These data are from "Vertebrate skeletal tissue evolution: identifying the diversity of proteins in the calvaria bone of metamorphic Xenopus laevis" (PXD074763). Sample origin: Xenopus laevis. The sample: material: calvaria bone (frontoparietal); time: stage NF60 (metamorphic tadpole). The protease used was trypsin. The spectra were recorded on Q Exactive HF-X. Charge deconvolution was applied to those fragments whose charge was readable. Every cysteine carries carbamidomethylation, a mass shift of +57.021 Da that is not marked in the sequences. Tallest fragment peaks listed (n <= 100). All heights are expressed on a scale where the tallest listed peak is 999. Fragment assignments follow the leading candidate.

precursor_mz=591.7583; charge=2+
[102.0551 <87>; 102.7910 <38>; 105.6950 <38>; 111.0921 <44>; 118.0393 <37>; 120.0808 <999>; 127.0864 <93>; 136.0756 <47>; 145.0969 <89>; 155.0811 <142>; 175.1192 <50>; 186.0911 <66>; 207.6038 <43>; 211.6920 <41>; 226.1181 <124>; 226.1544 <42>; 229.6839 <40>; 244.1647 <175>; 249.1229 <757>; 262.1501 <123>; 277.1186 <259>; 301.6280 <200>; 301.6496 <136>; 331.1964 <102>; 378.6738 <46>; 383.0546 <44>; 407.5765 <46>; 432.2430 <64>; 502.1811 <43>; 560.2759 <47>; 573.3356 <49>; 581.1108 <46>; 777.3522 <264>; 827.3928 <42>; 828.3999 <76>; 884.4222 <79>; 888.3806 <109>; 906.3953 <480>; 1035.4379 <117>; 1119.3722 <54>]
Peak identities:
y2: 244.1647
y3: 331.1964
y4: 432.2430
y7: 777.3522
y8: 906.3953
y9: 1035.4379
b2: 277.1186
y2-H2O: 226.1544
y8-H2O: 888.3806
a2: 249.1229
E immonium: 102.0551
F immonium: 120.0808
Putative peptide: FEEGQCTSPK (99%)
Error: -0.2 ppm | Matched intensity: 64% | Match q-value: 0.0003 | Order not fixed by the main ion series: G4-C6, P9-K10